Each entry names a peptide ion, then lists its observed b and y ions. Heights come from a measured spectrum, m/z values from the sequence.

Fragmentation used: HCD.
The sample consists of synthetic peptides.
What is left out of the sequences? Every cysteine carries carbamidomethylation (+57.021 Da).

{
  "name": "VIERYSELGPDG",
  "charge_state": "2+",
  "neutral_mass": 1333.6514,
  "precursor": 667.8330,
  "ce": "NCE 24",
  "peaks": [[191.0663, 2, "y2"], [213.1598, 12, "b2"], [288.1190, 95, "y3"], [342.2024, 2, "b3"], [345.1405, 100, "y4"], [439.2243, 1, "b7(2+)"], [458.2245, 22, "y5"], [495.7664, 1, "b8(2+)"], [498.3035, 5, "b4"], [524.2771, 4, "b9(2+)"], [561.7567, 1, "y10(2+)"], [572.8035, 3, "b10(2+)"], [587.2672, 4, "y6"], [618.2988, 1, "y11(2+)"], [630.3170, 8, "b11(2+)"], [661.3668, 5, "b5"], [674.2991, 2, "y7"], [748.3988, 8, "b6"], [837.3625, 1, "y8"], [877.4414, 28, "b7"], [990.5255, 65, "b8"], [993.4636, 2, "y9"], [1047.5470, 55, "b9"], [1122.5062, 10, "y10"], [1235.5902, 1, "y11"]]
}

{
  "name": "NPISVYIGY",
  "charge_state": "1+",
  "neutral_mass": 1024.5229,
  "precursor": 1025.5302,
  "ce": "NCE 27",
  "peaks": [[182.0812, 1, "y1"], [212.1030, 16, "b2"], [239.1026, 2, "y2"], [325.1870, 74, "b3"], [352.1867, 8, "y3"], [412.2191, 44, "b4"], [511.2875, 40, "b5"], [515.2500, 7, "y4"], [614.3184, 2, "y5"], [674.3508, 100, "b6"], [701.3505, 2, "y6"], [787.4349, 25, "b7"], [844.4564, 7, "b8"], [911.4873, 5, "y8"]]
}

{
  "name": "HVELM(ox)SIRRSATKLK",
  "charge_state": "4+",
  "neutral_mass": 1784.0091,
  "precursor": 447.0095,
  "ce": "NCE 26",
  "peaks": [[147.1128, 92, "y1"], [237.1346, 40, "b2"], [240.1343, 10, "b4(2+)"], [260.1969, 5, "y2"], [366.1772, 6, "b3"], [380.2098, 5, "b9(3+)"], [436.2590, 16, "y11(3+)"], [473.9537, 12, "y12(3+)"], [479.2613, 10, "b4"], [509.2804, 36, "b13(3+)"], [516.9678, 100, "y13(3+)"], [546.9751, 72, "b14(3+)"], [549.9907, 99, "y14(3+)"], [763.4170, 8, "b13(2+)"]]
}

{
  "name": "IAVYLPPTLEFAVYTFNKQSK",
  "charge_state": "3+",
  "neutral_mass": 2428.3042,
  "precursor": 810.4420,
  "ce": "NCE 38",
  "peaks": [[147.1128, 17, "y1"], [185.1284, 100, "b2"], [234.1448, 6, "y2"], [284.1969, 46, "b3"], [362.2034, 19, "y3"], [447.2602, 18, "b4"], [490.2984, 19, "y4"], [604.3413, 15, "y5"], [751.4097, 17, "y6"], [852.4574, 15, "y7"], [886.9645, 18, "y15(2+)"], [935.4909, 81, "y16(2+)"], [1015.5208, 29, "y8"], [1114.5891, 11, "y9"], [1185.6262, 15, "y10"], [1332.6947, 17, "y11"], [1461.7373, 11, "y12"]]
}

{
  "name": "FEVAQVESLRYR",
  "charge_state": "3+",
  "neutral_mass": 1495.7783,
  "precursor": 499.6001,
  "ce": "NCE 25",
  "peaks": [[175.1190, 1, "y1"], [277.1183, 39, "b2"], [338.1823, 1, "y2"], [347.7034, 2, "y5(2+)"], [376.1867, 4, "b3"], [412.2247, 1, "y6(2+)"], [447.2238, 1, "b4"], [461.7589, 3, "y7(2+)"], [525.7881, 9, "y8(2+)"], [561.3067, 43, "y9(2+)"], [575.2824, 1, "b5"], [610.8409, 100, "y10(2+)"], [675.3622, 21, "y11(2+)"], [694.3995, 1, "y5"], [922.5105, 1, "y7"]]
}

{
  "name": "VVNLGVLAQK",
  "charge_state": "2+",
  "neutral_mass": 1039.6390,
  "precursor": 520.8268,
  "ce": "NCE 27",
  "peaks": [[147.1128, 3, "y1"], [199.1441, 40, "b2"], [275.1714, 4, "y2"], [313.1870, 36, "b3"], [346.2085, 9, "y3"], [364.7369, 1, "y7(2+)"], [421.7584, 3, "y8(2+)"], [426.2711, 5, "b4"], [459.2926, 11, "y4"], [471.2926, 3, "y9(2+)"], [483.2926, 3, "b5"], [558.3610, 7, "y5"], [582.3610, 2, "b6"], [615.3824, 69, "y6"], [695.4450, 1, "b7"], [728.4665, 22, "y7"], [766.4822, 1, "b8"], [842.5094, 100, "y8"], [894.5407, 1, "b9"], [941.5778, 8, "y9"]]
}

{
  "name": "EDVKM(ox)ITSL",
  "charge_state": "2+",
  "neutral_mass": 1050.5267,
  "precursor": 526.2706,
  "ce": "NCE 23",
  "peaks": [[132.1019, 31, "y1"], [219.1339, 100, "y2"], [245.0768, 11, "b2"], [320.1816, 19, "y3"], [344.1452, 3, "b3"], [366.6835, 2, "b6(2+)"], [404.2359, 2, "y7(2+)"], [417.2073, 14, "b7(2+)"], [433.2657, 1, "y4"], [460.7233, 9, "b8(2+)"], [461.7493, 1, "y8(2+)"], [472.2402, 2, "b4"], [580.3011, 3, "y5"], [619.2756, 3, "b5"], [708.3961, 17, "y6"], [732.3597, 18, "b6"], [807.4645, 9, "y7"], [833.4073, 38, "b7"], [920.4393, 16, "b8"], [922.4914, 2, "y8"]]
}

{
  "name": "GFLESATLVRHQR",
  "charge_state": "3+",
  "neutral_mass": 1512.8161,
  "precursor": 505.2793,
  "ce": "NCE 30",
  "peaks": [[175.1190, 4, "y1"], [205.0972, 16, "b2"], [298.6724, 1, "y4(2+)"], [303.1775, 1, "y2"], [318.1812, 4, "b3"], [348.2066, 1, "y5(2+)"], [404.7487, 1, "y6(2+)"], [440.2365, 2, "y3"], [447.2238, 1, "b4"], [455.2725, 4, "y7(2+)"], [490.7910, 8, "y8(2+)"], [534.3071, 67, "y9(2+)"], [598.8284, 100, "y10(2+)"], [655.3704, 96, "y11(2+)"]]
}

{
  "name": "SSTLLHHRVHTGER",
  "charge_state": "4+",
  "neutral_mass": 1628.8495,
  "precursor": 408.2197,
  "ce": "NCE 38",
  "peaks": [[175.0713, 12, "b2"], [175.1190, 80, "y1"], [181.0951, 4, "y3(2+)"], [300.1484, 4, "y5(2+)"], [361.1830, 20, "y3"], [376.8638, 30, "y9(3+)"], [414.5585, 5, "y10(3+)"], [427.7332, 16, "y7(2+)"], [462.2307, 24, "y4"], [496.2627, 100, "y8(2+)"], [502.2871, 4, "b5"], [564.7921, 73, "y9(2+)"], [599.2896, 17, "y5"], [621.3342, 42, "y10(2+)"], [677.8762, 9, "y11(2+)"], [698.3580, 22, "y6"]]
}

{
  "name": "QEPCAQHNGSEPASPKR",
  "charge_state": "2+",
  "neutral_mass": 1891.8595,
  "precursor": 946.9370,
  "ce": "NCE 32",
  "peaks": [[175.1190, 18, "y1"], [400.2667, 14, "y3"], [487.2987, 6, "y4"], [590.2969, 5, "y11(2+)"], [655.3886, 33, "y6"], [689.8447, 6, "y13(2+)"], [769.8600, 5, "y14(2+)"], [818.3865, 100, "y15(2+)"], [928.4847, 14, "y9"], [1042.5276, 21, "y10"], [1179.5865, 22, "y11"], [1635.7656, 7, "y15"]]
}

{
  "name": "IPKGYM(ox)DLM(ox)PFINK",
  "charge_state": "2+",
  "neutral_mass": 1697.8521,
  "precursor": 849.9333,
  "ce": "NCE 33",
  "peaks": [[147.1128, 22, "y1"], [211.1441, 19, "b2"], [261.1557, 100, "y2"], [339.2391, 20, "b3"], [374.2398, 32, "y3"], [396.2605, 11, "b4"], [411.1967, 2, "b7(2+)"], [467.7388, 3, "b8(2+)"], [521.3082, 7, "y4"], [541.2565, 10, "b9(2+)"], [559.3239, 8, "b5"], [589.7828, 4, "b10(2+)"], [618.3610, 77, "y5"], [663.3171, 6, "b11(2+)"], [706.3593, 5, "b6"], [744.8649, 11, "y12(2+)"], [765.3964, 7, "y6"], [793.3913, 42, "y13(2+)"], [821.3862, 17, "b7"], [878.4804, 9, "y7"], [934.4703, 10, "b8"], [993.5074, 5, "y8"], [1081.5056, 21, "b9"], [1140.5427, 4, "y9"], [1303.6061, 2, "y10"], [1325.6268, 5, "b11"], [1360.6276, 12, "y11"], [1438.7109, 2, "b12"], [1488.7225, 6, "y12"]]
}